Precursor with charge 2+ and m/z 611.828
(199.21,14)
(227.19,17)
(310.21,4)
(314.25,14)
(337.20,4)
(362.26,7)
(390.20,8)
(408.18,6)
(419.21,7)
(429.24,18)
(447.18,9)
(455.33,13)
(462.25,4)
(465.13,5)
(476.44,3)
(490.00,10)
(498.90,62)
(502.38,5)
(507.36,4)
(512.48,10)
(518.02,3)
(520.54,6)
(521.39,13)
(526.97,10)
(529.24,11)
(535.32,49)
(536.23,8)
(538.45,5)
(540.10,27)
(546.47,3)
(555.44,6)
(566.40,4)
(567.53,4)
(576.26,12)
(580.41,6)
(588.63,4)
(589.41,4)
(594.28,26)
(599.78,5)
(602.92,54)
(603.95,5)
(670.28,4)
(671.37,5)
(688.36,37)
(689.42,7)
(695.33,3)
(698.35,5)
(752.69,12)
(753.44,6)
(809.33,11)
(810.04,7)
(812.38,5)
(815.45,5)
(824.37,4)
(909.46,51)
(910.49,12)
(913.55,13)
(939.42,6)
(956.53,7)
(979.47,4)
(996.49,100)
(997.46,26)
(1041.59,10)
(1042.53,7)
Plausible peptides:
1. IISPNYPKQY	99%
Mods: none | Backbone bonds with an ion: 8 of 9 | Source protein: Cubilin (CUBN, O60494) | Location: 2931-2940 | Precursor neutral mass: 1221.641 Da | Order not shown by the fragments: P7-K8
Labelled peaks:
199.21  a2
227.19  b2
310.21  y2
314.25  b3
455.33  y7²⁺
490.00  y8-H2O²⁺
498.90  y8²⁺
507.36  b5-H2O
521.39  b9²⁺
535.32  y4
536.23  y4 iso1
555.44  y9²⁺
602.92  precursor-H2O²⁺
670.28  b6-H2O
671.37  b6-NH3
688.36  b6
689.42  b6 iso1
698.35  y5
812.38  y6
909.46  y7
910.49  y7 iso1
913.55  b8
979.47  y8-NH3
996.49  y8
997.46  y8 iso1
1041.59  b9
1042.53  b9 iso1

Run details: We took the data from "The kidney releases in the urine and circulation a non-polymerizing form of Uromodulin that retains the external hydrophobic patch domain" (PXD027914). The analysed material came from Homo sapiens. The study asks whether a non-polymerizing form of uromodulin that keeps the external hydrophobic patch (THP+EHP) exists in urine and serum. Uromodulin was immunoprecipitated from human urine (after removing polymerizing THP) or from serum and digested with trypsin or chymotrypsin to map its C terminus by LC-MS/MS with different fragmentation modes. Sample conditions: method: Orbitrap Fusion Lumos, chymotrypsin digest, CID. Enzymatic digestion was performed using chymotrypsin. Fragmentation was carried out by CID. Fragment masses are of low resolution, good to about 0.5 m/z.